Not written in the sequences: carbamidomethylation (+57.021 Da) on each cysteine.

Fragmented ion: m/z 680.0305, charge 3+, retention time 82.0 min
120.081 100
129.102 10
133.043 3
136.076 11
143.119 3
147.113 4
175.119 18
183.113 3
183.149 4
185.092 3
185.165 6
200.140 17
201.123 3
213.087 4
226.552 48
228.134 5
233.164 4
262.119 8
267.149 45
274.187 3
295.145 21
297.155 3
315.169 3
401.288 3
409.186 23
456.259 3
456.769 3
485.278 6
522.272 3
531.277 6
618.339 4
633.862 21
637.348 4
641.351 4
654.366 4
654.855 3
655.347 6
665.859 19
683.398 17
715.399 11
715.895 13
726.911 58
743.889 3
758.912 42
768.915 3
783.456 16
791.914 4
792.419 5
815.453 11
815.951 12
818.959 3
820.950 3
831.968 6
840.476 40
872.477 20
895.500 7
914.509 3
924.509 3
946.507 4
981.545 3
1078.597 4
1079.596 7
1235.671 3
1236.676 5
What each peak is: 175.119 -> y(1); 401.288 -> y(3); 456.769 -> y(7)(2+); 637.348 -> y(10)(2+); 665.859 -> y(11)(2+); 715.399 -> y(12)(2+); 758.912 -> y(13)(2+); 815.453 -> y(14)(2+); 872.477 -> y(15)(2+); 295.145 -> b(2); 409.186 -> b(3); 522.272 -> b(4); 895.500 -> y(7)-NH3; 633.862 -> y(11)-CH4SO(2+); 683.398 -> y(12)-CH4SO(2+); 726.911 -> y(13)-CH4SO(2+); 783.456 -> y(14)-CH4SO(2+); 840.476 -> y(15)-CH4SO(2+); 267.149 -> a(2); 183.113 -> int(IS-H2O); 200.140 -> int(NI-CO); 201.123 -> int(IS); 228.134 -> int(NI); 262.119 -> int(FN); 297.155 -> int(NIS-H2O); 315.169 -> int(NIS); 120.081 -> imm. F; 715.895 -> y(12)(2+) 13C; 815.951 -> y(14)(2+) 13C
Proposed sequence: FFNISVGITM[Oxidation]PREELLR (confident)
Monoisotopic mass: 2037.0717 Da; Matched intensity: 74%; Backbone bonds with an ion: 9 of 16; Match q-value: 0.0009; Protein: Vitamin B12-dependent ribonucleotide reductase (Ferpe_0850, H9UBS3); Residues the ladder does not order: I8-M10, P11-E14

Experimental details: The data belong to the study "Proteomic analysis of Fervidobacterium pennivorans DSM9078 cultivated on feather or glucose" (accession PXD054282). Sample origin: Fervidobacterium pennivorans DSM 9078. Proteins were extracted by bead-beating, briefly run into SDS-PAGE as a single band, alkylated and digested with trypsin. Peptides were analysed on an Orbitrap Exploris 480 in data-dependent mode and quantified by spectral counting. Sample conditions: strain: DSM 9078; genome: CP003260. The proteins underwent trypsin digestion. The mass spectrometer was Orbitrap Exploris 480.